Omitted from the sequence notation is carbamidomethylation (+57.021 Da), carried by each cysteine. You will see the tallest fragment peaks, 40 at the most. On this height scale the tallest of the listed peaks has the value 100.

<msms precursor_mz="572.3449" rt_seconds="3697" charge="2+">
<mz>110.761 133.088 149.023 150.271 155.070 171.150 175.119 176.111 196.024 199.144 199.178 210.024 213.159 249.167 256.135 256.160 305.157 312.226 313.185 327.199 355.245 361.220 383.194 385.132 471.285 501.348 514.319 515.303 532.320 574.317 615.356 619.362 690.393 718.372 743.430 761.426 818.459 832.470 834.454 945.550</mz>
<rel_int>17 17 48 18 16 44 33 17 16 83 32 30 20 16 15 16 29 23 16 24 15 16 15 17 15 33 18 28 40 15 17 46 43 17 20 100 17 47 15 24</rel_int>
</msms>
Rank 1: VVLAAASPLFR (near certain, 99%)
Monoisotopic mass: 1142.6812 Da; Precursor mass error: -5.2 ppm; Explained intensity: 53%; Source protein: Proteome of basal body protein 15 (POB15, A0A2K3DDJ2); Species: Chlamydomonas reinhardtii; Neutral mass: 1142.675 Da
Annotation:
- a2, 171.150
- y1, 175.119
- b2, 199.144
- int VL, 213.159
- y2-NH3, 305.157
- b3, 312.226
- y4-NH3, 515.303
- y4, 532.320
- y5, 619.362
- y6, 690.393
- y7-H2O, 743.430
- y7, 761.426
- y8, 832.470
- y9, 945.550

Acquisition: The sample originates from Chlamydomonas reinhardtii. The study examines how the green alga Chlamydomonas reinhardtii adapts to moderate salt stress, which raises neutral lipid content without slowing growth. Exponential-phase cultures were given 0.1 M NaCl or plain TAP medium for 24 hours, and the nuclear proteome was compared in three biological replicates per condition. The proteins were cleaved with trypsin. The instrument in this experiment was maXis.